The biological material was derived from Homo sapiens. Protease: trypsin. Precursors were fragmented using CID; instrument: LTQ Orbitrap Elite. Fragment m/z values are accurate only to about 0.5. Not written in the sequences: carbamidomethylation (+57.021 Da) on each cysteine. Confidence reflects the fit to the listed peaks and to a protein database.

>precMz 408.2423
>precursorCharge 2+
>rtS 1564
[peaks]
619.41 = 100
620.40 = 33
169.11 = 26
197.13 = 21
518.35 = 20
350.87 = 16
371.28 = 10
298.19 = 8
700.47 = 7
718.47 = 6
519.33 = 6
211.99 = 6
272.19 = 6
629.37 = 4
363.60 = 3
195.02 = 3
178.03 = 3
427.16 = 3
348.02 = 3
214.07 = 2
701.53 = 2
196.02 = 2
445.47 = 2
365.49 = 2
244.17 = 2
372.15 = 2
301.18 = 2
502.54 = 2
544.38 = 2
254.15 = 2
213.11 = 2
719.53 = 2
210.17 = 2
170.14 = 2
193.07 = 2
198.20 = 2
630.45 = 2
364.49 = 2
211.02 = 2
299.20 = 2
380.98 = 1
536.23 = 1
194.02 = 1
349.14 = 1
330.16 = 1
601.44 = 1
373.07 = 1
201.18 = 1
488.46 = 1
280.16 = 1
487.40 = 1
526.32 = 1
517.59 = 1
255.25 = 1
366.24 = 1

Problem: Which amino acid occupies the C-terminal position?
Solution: R (arginine).

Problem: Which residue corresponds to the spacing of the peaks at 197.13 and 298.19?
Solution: Between the peaks lies a gap of 101.06, matching threonine (T), for which the residue mass is 101.05.

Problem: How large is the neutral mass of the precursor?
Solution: 814.470 Da, obtained as 2 × (m/z − 1.00728).

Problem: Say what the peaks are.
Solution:
mz,ion
169.11,a2
197.13,b2
272.19,y2
298.19,b3
350.87,y6-H2O 2+
371.28,y3
372.15,y3 isotope
518.35,y4
519.33,y4 isotope
619.41,y5
620.40,y5 isotope
700.47,y6-H2O
718.47,y6
719.53,y6 isotope

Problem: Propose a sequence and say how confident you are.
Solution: PVTFVPR, fairly confident, 85%

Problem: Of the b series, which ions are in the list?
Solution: b2 and b3.

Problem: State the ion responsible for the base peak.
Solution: Identity of m/z 619.41: y5 - the last 5 residues (TFVPR), charge 1+.